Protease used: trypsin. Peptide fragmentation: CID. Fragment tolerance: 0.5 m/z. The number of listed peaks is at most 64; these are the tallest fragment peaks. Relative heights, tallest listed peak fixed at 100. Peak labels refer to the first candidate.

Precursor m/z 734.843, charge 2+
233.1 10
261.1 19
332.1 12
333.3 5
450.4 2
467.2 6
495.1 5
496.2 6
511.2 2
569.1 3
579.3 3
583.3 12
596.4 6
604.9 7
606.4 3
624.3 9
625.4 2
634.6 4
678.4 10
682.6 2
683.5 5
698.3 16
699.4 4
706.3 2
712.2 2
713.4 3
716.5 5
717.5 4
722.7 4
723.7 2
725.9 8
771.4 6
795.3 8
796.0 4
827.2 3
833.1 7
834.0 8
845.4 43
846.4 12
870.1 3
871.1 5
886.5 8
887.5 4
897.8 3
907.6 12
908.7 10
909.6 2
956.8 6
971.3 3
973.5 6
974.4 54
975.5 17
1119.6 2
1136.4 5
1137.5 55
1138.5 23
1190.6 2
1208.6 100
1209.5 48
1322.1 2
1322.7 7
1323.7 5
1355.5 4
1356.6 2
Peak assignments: y9 1208.6 | y8 1137.5 | y7 974.4 | y9 iso1 1209.5 | y6 845.4 | y8 iso1 1138.5 | b2 261.1 | y7 iso1 975.5 | y5 698.3 | y6 iso1 846.4 | b3 332.1 | y4 583.3 | a2 233.1 | y10++ 678.4 | b5 624.3 | b7 886.5 | parent-H2O++ 725.9 | b10 1322.7 | y9++ 604.9 | a4 467.2 | b6 771.4 | b8 973.5 | y3 496.2 | b10 iso1 1323.7 | b9 1136.4 | y2 333.3 | b4 495.1 | y5 iso1 699.4 | b7 iso1 887.5 | y10 1355.5 | b5-H2O 606.4 | b5 iso1 625.4 | y10 iso1 1356.6 | y9-H2O 1190.6
Peptide: LFAYEFDSYWK
P(correct): 99%
Modified residues: none | Theoretical neutral mass: 1467.6711 Da | Bonds covered: 10 of 10 | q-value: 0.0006 | Source protein: Glucose-1-phosphate adenylyltransferase (glgC, A0A1M5XXM6) | Residues: 232-242